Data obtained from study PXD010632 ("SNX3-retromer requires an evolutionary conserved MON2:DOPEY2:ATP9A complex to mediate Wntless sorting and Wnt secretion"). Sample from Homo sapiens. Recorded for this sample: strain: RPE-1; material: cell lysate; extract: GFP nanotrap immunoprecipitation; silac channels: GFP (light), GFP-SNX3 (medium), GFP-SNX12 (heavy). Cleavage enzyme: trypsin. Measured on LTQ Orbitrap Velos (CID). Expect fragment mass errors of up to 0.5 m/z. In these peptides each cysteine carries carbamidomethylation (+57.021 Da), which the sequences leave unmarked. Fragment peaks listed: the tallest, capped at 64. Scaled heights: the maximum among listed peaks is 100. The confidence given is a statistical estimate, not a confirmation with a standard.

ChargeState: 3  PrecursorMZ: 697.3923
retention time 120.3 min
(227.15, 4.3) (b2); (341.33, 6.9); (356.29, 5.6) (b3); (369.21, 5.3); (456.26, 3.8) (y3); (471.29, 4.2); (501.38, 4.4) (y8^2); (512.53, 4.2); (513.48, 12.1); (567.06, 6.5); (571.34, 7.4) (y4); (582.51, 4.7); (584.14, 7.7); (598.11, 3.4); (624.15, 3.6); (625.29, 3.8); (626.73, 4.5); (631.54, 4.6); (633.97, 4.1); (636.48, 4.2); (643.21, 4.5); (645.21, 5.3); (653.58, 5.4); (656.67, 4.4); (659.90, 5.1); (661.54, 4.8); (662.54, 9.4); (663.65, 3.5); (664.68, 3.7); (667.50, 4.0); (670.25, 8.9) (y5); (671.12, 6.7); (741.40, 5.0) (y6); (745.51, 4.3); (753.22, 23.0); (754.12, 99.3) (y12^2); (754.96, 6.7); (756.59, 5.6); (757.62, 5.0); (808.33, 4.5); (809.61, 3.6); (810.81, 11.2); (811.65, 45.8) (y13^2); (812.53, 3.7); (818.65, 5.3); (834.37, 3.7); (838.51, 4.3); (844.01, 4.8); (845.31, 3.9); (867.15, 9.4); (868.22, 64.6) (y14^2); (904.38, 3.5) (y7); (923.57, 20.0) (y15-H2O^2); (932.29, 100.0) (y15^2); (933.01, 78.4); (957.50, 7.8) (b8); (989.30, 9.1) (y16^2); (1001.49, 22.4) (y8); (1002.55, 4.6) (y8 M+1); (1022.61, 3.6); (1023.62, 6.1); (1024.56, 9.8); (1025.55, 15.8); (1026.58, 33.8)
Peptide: LLEIDPYLK[Label:2H(4)]PYAVDFQR[Label:13C(6)]
Probability correct: 99%
Next best: none in contention
Elemental formula: C93[13C]6H146[2H]4N22O27 | Monoisotopic mass: 2089.1493 Da | Intensity explained: 52% | Bonds covered: 12 of 16 | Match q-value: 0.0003 | Protein: 1,4-alpha-glucan-branching enzyme (GBE1, Q04446) | Residues: 31-47 | Species: Homo sapiens | Measured neutral mass: 2089.155 Da | Stretches of unproven order: P6-L8, F15-R17